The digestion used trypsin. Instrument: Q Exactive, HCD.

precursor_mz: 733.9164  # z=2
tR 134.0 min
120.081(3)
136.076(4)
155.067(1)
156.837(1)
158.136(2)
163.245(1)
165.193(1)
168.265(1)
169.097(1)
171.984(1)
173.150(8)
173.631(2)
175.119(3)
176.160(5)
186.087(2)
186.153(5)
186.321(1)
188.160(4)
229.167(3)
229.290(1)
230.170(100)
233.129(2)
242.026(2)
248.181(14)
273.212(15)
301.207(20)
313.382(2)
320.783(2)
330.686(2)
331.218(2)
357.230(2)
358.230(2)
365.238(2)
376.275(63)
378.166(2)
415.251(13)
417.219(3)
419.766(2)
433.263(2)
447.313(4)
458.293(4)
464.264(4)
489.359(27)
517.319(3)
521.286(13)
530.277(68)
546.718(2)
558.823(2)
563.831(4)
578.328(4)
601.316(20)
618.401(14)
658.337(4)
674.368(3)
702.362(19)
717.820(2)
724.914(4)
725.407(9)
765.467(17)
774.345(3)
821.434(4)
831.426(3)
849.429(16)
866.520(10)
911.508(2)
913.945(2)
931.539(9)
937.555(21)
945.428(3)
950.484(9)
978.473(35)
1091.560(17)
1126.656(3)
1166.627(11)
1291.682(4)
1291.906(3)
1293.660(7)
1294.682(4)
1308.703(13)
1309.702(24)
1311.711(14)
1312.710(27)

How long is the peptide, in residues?
Peptide length = 9 residues.

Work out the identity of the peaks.
| m/z | ion |
|---|---|
| 120.081 | F immonium |
| 230.170 | cleaved tag |
| 273.212 | a1 |
| 301.207 | b1 |
| 376.275 | y1 |
| 378.166 | int. TFE |
| 415.251 | b2 |
| 489.359 | y2 |
| 530.277 | b3 |
| 601.316 | b4 |
| 618.401 | y3 |
| 674.368 | a5 |
| 702.362 | b5 |
| 724.914 | precursor-H2O^2 |
| 725.407 | precursor-NH3^2 |
| 765.467 | y4 |
| 821.434 | a6 |
| 831.426 | b6-H2O |
| 849.429 | b6 |
| 866.520 | y5 |
| 937.555 | y6 |
| 950.484 | a7 |
| 978.473 | b7 |
| 1091.560 | b8 |
| 1166.627 | y8 |

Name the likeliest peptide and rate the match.
[TMT6plex]-ANDATFEIK[TMT6plex]
Est. probability: 0.99

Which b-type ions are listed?
b1, b2, b3, b4, b5, b6, b7 and b8.